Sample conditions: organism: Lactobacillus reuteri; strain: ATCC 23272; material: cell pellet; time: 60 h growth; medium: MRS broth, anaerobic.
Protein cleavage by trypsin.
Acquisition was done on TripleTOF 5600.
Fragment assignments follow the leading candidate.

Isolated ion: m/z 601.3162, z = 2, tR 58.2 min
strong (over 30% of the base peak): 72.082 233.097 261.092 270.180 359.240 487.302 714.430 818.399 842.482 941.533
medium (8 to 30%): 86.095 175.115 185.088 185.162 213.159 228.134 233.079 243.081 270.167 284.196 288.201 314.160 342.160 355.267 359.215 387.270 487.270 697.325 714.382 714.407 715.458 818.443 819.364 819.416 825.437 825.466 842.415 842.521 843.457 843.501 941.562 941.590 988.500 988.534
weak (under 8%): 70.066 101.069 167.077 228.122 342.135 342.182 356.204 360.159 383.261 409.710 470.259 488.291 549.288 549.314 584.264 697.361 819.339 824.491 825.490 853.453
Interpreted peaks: y1 = 175.115, y2 = 288.201, y3 = 359.240, y4 = 487.302, y6 = 714.430, y7 = 842.482, y8 = 941.562, b2 = 261.092, b3 = 360.159, y4-NH3 = 470.259, y7-NH3 = 825.466, b2-H2O = 243.081, b5-H2O = 584.264, b6-H2O = 697.325, a2 = 233.097, internal VQ = 228.134, internal VQN = 342.182, immonium V = 72.082, immonium L/I = 86.095, immonium Q = 101.069
Likeliest peptide: EMVQNIQALR (confident)
PTMs: none
Calculated monoisotopic mass: 1200.6285 Da
Precursor error: -8.9 ppm
Intensity explained: 44%
Precursor neutral mass: 1200.618 Da
Order not shown by the fragments: E1-M2, N5-I6